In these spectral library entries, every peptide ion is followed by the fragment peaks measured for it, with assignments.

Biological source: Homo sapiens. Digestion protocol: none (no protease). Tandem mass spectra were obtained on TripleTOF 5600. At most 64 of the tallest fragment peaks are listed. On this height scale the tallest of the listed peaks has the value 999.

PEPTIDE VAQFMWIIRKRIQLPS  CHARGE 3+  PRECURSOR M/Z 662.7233
101.068   163 = Imm-Q
143.119   315 = a(2)
159.093   157 = Imm-W
171.113   196 = b(2)
200.103   214 = int. AQ
203.100   366 = y(2)
203.118   150
248.144   135
251.123   93
257.200   102
299.169   148 = b(3)
407.179   98 = int. QFM
461.207   121
535.306   78
576.227   101
688.380   83
705.460   108 = y(11)²⁺
770.961   551 = y(12)²⁺
784.977   122
800.992   86
841.525   98 = y(7)
844.494   532 = y(13)²⁺
844.504   808
877.540   75
878.530   164
891.567   127
892.534   191 = b(14)²⁺
900.009   103 = y(14)-NH3²⁺
900.025   255
900.037   128
908.496   411
908.512   737
908.535   780 = y(14)²⁺
935.510   90
935.529   128 = y(15)-NH3²⁺
944.007   77
944.043   999 = y(15)²⁺
944.076   362
1093.684   107 = y(9)-NH3
1159.220   81
1162.777   81
1206.742   135
1206.777   106 = y(10)-NH3
1223.773   140 = y(10)
1409.824   95
1409.869   160 = y(11)
1409.891   205
1468.884   75
1540.968   197 = y(12)
1540.990   136
1669.957   74 = y(13)-H2O
1670.960   160 = b(13)
1671.008   156
1687.959   981 = y(13)
1688.015   119
1688.072   141
1798.007   314 = y(14)-H2O
1798.062   362
1799.103   125
1816.093   978 = y(14)
1816.116   391
1886.028   431
1887.102   306 = y(15)
1986.115   219
Certainty: 0.99

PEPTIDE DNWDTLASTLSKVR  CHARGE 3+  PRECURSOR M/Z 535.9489
129.105   297
132.078   190
136.077   283
159.096   576
229.124   207
259.122   299
317.166   251
317.173   205
373.291   210
431.259   268 = y(8)²⁺
431.267   210
473.247   210
489.314   826 = y(4)
489.325   601
524.272   220
530.277   223 = precursor-NH3³⁺
538.348   219 = y(10)²⁺
587.314   228 = y(11)-NH3²⁺
602.404   509 = y(5)
602.415   224
688.886   474 = y(12)²⁺
688.901   531
702.368   296
702.375   241
703.437   354 = y(6)
703.457   296
790.465   479
790.475   431 = y(7)
790.489   305
790.504   365
861.479   190
861.495   313
861.504   496
861.514   502 = y(8)
861.529   999
861.546   754
943.549   189
971.412   191
974.582   195 = y(9)
1023.392   194
1057.642   196 = y(10)-H2O
1075.694   197
1109.626   199
1137.662   274
1172.667   315 = y(11)-H2O
1190.658   612 = y(11)
1190.690   898
1190.746   225
1229.394   245
1322.736   244
1358.769   214 = y(12)-H2O
1359.744   215 = y(12)-NH3
1376.742   654 = y(12)
1376.808   295
1414.838   218
1459.571   296
1587.841   285
1605.798   288 = precursor
1605.938   431
1773.860   320
1844.892   209
2058.151   217
2111.971   261
2129.063   262
Certainty: 0.99